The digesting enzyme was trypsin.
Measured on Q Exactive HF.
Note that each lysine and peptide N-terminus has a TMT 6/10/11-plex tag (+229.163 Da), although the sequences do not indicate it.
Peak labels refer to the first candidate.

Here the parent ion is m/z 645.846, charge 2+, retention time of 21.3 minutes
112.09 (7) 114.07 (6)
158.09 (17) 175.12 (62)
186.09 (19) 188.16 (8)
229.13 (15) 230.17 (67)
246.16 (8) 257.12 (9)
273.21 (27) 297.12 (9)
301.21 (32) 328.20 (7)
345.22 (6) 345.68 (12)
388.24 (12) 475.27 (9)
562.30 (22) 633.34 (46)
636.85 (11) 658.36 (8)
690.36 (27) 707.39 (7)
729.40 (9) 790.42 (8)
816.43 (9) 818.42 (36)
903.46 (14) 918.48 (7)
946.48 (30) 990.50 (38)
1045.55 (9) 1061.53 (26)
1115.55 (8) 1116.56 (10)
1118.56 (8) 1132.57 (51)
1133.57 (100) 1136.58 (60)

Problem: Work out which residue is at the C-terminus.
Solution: Arginine (R).

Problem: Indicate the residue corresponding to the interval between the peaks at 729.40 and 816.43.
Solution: The spacing of 87.03 matches serine (S), whose residue mass is 87.03.

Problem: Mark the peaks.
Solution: y1 at 175.12, y2 at 246.16, y3 at 345.22, y6 at 658.36, y7 at 729.40, y8 at 816.43, y9 at 903.46, y10 at 990.50, b1 at 301.21, b2 at 388.24, b3 at 475.27, b4 at 562.30, b5 at 633.34, b6 at 690.36, b7 at 818.42, b8 at 946.48, b9 at 1045.55, y1-NH3 at 158.09, y2-NH3 at 229.13, y3-NH3 at 328.20, a1 at 273.21, a7 at 790.42, a8 at 918.48, parent-H2O++ at 636.85, int GQ at 186.09, int QQ at 257.12, Imm-R-NH3 at 112.09, cleaved tag at 230.17

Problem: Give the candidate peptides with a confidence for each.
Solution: ASSSAGQQVAR, 99%

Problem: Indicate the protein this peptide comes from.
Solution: Basement membrane-specific heparan sulfate proteoglycan core protein (HSPG2, F7DMY7), residues 1957 to 1967.